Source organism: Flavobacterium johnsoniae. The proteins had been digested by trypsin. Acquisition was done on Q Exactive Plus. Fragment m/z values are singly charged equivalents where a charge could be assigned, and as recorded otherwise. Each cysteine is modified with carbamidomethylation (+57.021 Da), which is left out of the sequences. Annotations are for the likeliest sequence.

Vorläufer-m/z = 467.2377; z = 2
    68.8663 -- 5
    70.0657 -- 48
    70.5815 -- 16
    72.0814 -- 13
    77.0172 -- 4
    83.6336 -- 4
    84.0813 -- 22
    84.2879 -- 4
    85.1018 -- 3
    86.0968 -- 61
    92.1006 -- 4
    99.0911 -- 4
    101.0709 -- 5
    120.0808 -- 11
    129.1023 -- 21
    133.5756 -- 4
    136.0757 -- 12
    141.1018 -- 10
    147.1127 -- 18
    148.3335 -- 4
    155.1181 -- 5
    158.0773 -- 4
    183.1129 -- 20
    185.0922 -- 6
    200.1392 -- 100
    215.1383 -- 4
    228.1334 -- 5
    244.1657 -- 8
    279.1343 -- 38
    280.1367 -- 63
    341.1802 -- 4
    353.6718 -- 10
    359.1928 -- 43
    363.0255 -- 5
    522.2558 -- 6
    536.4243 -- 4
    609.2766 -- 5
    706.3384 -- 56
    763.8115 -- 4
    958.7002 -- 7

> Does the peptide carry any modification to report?
No modification to report.

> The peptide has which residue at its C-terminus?
K, that is, lysine.

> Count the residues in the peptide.
8 residues.

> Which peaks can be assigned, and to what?
P immonium 70.0657, K-NH3 immonium 84.0813, L/I immonium 86.0968, y1-H2O 129.1023, Y immonium 136.0757, y1 147.1127, int(PS) 185.0922, a2 200.1392, b2 228.1334, y3-H2O 341.1802, y6++ 353.6718, y3 359.1928, y4 522.2558, y5 609.2766, y6 706.3384

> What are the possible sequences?
1) NIPSYPDK [0.99]

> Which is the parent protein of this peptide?
GldB (gldB, Q9WWY2), residues 182 to 189 (other genes whose proteins hold it: 1).

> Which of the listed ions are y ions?
y1, y3, y4, y5 and y6.